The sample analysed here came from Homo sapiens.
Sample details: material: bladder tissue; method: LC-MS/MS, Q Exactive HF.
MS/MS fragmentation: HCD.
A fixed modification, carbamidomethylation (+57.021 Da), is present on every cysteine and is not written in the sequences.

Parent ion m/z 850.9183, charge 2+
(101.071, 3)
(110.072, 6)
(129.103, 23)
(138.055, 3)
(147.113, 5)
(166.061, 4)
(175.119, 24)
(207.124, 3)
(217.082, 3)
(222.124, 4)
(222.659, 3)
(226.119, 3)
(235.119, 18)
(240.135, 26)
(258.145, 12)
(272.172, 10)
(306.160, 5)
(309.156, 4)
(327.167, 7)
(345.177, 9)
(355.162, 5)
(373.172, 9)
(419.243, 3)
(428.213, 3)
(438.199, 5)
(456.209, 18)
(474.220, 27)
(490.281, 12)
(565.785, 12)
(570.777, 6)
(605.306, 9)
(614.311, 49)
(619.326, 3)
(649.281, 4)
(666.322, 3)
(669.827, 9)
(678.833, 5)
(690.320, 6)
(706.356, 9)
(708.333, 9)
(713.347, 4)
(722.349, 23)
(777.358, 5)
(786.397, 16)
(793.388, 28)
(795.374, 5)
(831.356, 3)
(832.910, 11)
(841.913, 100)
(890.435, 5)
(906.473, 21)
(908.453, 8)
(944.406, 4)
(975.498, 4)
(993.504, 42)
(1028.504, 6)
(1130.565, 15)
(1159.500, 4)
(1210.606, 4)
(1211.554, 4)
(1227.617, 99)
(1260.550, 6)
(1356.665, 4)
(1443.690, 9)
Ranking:
* Q[+0.9840]KSEPHSLSSEALMR - confident, 99%
Molecular formula: C70H117N21O26S
Theoretical neutral mass: 1699.8199 Da
Share of listed intensity explained: 83%
Source protein: Diablo IAP-binding mitochondrial protein (DIABLO, Q9NR28)
Protein positions: 61-75
Protein's organism: Homo sapiens
Explained peaks: y1 (175.12) | y2 (306.16) | y3 (419.24) | y4 (490.28) | y5 (619.33) | y6 (706.36) | y7 (793.39) | y8 (906.47) | y9 (993.50) | y10 (1130.57) | y10 2+ (565.79) | y11 (1227.62) | y11 2+ (614.31) | y12 (1356.67) | y12 2+ (678.83) | y13 (1443.69) | y13 2+ (722.35) | y14 2+ (786.40) | b2 (258.15) | b3 (345.18) | b4 (474.22) | b6 (708.33) | b8 (908.45) | b11 (1211.55) | y9-H2O (975.50) | y11-H2O 2+ (605.31) | y12-H2O 2+ (669.83) | y13-H2O 2+ (713.35) | b2-H2O (240.14) | b3-H2O (327.17) | b4-H2O (456.21) | b6-H2O (690.32) | b7-H2O (777.36) | b8-H2O (890.44) | precursor-H2O 2+ (841.91) | internal PH-CO (207.12) | internal SE (217.08) | internal PH (235.12) | imm(H) (110.07)